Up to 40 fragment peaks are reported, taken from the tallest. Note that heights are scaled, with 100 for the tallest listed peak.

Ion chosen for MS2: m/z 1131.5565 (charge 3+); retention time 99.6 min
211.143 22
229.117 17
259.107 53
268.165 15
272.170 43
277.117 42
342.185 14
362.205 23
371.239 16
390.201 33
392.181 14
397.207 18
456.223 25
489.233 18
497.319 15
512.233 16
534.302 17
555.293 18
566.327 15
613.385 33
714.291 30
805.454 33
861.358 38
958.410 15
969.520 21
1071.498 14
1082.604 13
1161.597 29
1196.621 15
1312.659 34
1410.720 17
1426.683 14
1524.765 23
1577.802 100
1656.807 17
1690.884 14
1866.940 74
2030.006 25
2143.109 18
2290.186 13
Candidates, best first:
  (+42.01)-SFIPVAEDSDFPIQNLPYGVFSTQSNPKPR, 0.90
Modifications: acetylation on the N-terminus | Elemental formula: C155H230N38O48 | Calculated monoisotopic mass: 3391.6725 Da | Precursor mass error: -7.3 ppm | Matched intensity: 44% | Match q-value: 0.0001 | From protein: Fumarylacetoacetase (Fah, P25093) | Taxon: Rattus norvegicus | Order not shown by the fragments: S1-F2, P4-D10, P12-N15, P17-V20, F21-N26, P27-K28, P29-R30
Assigned peaks:
211.143 22 ?
229.117 17 ?
259.107 53 b2-H2O
268.165 15 int(PVA)
272.170 43 y2
277.117 42 b2
342.185 14 ?
362.205 23 a3
371.239 16 ?
390.201 33 b3
392.181 14 ?
397.207 18 int(PVAE)
456.223 25 ?
489.233 18 ?
497.319 15 y4
512.233 16 int(PVAED)
534.302 17 ?
555.293 18 ?
566.327 15 int(PIQNL)
613.385 33 ?
714.291 30 ?
805.454 33 ?
861.358 38 ?
958.410 15 ?
969.520 21 ?
1071.498 14 ?
1082.604 13 ?
1161.597 29 y10
1196.621 15 ?
1312.659 34 ?
1410.720 17 ?
1426.683 14 ?
1524.765 23 ?
1577.802 100 y14
1656.807 17 ?
1690.884 14 y15
1866.940 74 ?
2030.006 25 ?
2143.109 18 y19
2290.186 13 y20

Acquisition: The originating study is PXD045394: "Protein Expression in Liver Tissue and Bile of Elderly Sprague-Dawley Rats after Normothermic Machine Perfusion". The sample was obtained from Rattus norvegicus. Conditions of this sample: strain: Sprague-Dawley; material: liver tissue. Protein digestion was performed with trypsin. Mass spectrometer: impact II.